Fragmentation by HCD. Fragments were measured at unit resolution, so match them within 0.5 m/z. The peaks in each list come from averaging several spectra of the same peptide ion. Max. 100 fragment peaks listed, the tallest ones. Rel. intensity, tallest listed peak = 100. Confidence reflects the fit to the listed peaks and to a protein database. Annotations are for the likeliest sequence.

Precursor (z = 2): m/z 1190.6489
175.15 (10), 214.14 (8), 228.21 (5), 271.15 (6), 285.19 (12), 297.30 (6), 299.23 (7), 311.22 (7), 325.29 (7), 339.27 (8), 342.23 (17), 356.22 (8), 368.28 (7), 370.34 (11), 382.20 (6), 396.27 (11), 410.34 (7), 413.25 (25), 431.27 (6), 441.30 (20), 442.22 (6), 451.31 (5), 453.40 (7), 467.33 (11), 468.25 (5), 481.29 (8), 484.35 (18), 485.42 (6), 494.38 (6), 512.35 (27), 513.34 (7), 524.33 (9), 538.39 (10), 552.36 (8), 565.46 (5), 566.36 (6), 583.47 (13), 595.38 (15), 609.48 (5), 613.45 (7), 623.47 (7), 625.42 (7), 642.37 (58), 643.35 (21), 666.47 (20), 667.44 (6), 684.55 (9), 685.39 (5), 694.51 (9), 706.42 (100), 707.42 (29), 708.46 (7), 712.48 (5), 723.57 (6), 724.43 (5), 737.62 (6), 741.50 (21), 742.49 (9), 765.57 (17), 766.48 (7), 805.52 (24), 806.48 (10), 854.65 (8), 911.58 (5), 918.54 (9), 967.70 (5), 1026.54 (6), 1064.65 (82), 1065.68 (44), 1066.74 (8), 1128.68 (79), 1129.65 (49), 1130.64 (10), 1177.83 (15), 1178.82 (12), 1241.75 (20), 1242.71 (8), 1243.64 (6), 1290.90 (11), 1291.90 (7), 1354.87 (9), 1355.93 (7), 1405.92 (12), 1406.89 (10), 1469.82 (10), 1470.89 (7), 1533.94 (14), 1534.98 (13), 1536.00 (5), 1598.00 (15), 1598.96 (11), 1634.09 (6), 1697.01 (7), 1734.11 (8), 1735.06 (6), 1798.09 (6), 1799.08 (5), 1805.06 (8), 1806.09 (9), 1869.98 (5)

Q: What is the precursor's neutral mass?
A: Applying (m/z − 1.00728) × 2 yields 2379.283 Da.

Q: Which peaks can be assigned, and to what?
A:
y1 +R: 175.15
y3 +M[Oxidation]E: 451.31
y5 +SA: 609.48
y6 +P: 706.42
y7 +V: 805.52
y8 +L: 918.54
y10 +PL: 1128.68
y11 +L: 1241.75
y12 +L: 1354.87
y13 +D: 1469.82
y14 +Q: 1598.00
y15 +V: 1697.01
y16 +T: 1798.09
b3 +AAA: 214.14
b4 +A: 285.19
b5 +A: 356.22
b6 +G: 413.25
b7 +V: 512.35
b8 +A: 583.47
b9 +T: 684.55
b11 +VQ: 911.58
b12 +D: 1026.54
b5-NH3: 339.27
b6-NH3: 396.27
b7-H2O: 494.38
b8-H2O: 565.46
b8-NH3: 566.36
b9-H2O: 666.47
b10-H2O: 765.57
a7: 484.35
b7 isotope: 513.34
b9 isotope: 685.39
y6 isotope: 707.42
y7 isotope: 806.48
y10 isotope: 1129.65
y11 isotope: 1242.71
y12 isotope: 1355.93
y13 isotope: 1470.89
y14 isotope: 1598.96
y16 isotope: 1799.08

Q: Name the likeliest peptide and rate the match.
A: AAAAAGVATVQDLLPLLVPSAM[Oxidation]ER
Confidence: near certain, 99%

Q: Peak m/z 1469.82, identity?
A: The ion y13 accounts for m/z 1469.82: the last 13 residues (DLLPLLVPSAMER), charge 1+.

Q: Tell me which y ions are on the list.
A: y1, y3, y5, y6, y7, y8, y10, y11, y12, y13, y14, y15 and y16.

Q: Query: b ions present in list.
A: b3, b4, b5, b6, b7, b8, b9, b11 and b12.

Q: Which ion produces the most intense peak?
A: m/z 706.42 is identified as y6, representing the last 6 residues (PSAMER), charge 1+.